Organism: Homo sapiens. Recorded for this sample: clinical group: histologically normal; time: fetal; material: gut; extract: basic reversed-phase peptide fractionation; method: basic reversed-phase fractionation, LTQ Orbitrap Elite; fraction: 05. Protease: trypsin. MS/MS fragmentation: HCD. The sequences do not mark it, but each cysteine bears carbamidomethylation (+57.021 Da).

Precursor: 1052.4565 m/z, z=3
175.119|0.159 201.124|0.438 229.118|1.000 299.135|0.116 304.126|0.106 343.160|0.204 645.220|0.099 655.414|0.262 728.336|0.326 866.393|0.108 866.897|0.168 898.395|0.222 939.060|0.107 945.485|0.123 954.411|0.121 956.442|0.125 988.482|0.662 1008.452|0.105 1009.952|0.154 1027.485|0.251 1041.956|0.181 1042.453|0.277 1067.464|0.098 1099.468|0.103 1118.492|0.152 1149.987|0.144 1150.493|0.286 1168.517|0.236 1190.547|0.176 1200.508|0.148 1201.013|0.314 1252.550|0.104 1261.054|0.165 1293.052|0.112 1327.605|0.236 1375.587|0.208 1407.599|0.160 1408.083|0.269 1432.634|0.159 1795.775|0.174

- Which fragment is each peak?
  y1	175.119
y5	728.336
y7	956.442
y8	1027.485
y9	1190.547
y10	1327.605
y14	1795.775
y14²⁺	898.395
y17²⁺	1041.956
y18²⁺	1099.468
y19²⁺	1149.987
y20²⁺	1200.508
y22²⁺	1293.052
y25²⁺	1407.599
b2	229.118
y14-CH4SO²⁺	866.393
y15-NH3²⁺	954.411
y17-CH4SO²⁺	1009.952
y18-CH4SO²⁺	1067.464
y20-CH4SO²⁺	1168.517
y22-CH4SO²⁺	1261.054
y25-CH4SO²⁺	1375.587
a2	201.124
internal IGGD	343.160
y14-CH4SO²⁺ M+1	866.897
y17²⁺ M+1	1042.453
y19²⁺ M+1	1150.493
y20²⁺ M+1	1201.013

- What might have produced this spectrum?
  VEIGGDGQTTDGTEPSHM[Oxidation]HYALDENYFR - near certain, 99%

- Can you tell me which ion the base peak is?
  The peak at m/z 229.118 is the ion b2, which here means the first 2 residues (VE), charge 1+.

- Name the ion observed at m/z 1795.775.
  m/z 1795.775 is identified as y14, representing the last 14 residues (PSHMHYALDENYFR), charge 1+.